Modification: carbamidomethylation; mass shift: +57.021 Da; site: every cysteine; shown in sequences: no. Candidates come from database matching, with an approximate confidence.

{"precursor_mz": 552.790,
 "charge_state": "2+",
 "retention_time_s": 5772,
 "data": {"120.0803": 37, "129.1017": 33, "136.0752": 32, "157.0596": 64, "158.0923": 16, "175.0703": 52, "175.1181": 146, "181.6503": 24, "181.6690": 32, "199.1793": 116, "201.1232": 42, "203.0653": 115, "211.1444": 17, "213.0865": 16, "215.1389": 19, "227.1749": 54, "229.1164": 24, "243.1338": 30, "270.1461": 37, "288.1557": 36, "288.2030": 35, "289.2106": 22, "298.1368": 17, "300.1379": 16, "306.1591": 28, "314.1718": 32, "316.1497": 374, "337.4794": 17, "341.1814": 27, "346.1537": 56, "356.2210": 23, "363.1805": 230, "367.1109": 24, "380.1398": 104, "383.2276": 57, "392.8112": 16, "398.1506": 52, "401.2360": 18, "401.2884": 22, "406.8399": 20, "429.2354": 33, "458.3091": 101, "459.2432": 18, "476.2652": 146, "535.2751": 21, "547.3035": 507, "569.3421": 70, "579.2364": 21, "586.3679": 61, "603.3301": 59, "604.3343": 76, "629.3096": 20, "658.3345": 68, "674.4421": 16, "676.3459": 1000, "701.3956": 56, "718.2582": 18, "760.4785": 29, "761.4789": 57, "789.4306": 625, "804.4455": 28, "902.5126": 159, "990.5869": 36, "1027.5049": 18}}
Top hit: SDLLEAIGMR, probability 99%
Modifications: none; Formula: C46H81N13O16S; Calculated monoisotopic mass: 1103.5645 Da; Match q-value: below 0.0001; Protein match: Probable transcriptional regulatory protein (Probably AsnC-family) (Rv3050c, I6XG13); Location: 74-83; Organism: Mycobacterium tuberculosis; Precursor neutral mass: 1103.565 Da
Ions assigned:
  158.0923 y1-NH3
  175.0703 a2
  175.1181 y1
  199.1793 LL-CO internal
  201.1232 DL-CO internal
  203.0653 b2
  215.1389 LE-CO internal
  227.1749 LL internal
  229.1164 DL internal
  243.1338 LE internal
  288.1557 a3
  298.1368 b3-H2O
  306.1591 y2
  314.1718 LEA internal
  316.1497 b3
  346.1537 y3-NH3
  363.1805 y3
  401.2360 a4
  429.2354 b4
  459.2432 y4-NH3
  476.2652 y4
  547.3035 y5
  629.3096 b6
  658.3345 y6-H2O
  676.3459 y6
  789.4306 y7
  902.5126 y8

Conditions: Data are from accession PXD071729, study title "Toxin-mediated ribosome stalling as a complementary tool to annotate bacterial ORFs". The origin of the sample is Mycobacterium tuberculosis H37Rv. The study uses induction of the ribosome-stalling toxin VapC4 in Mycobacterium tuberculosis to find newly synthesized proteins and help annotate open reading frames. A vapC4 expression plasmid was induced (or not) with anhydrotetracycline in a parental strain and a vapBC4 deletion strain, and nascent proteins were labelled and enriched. For digestion, trypsin was used. What were the spectra measured on? Orbitrap Eclipse.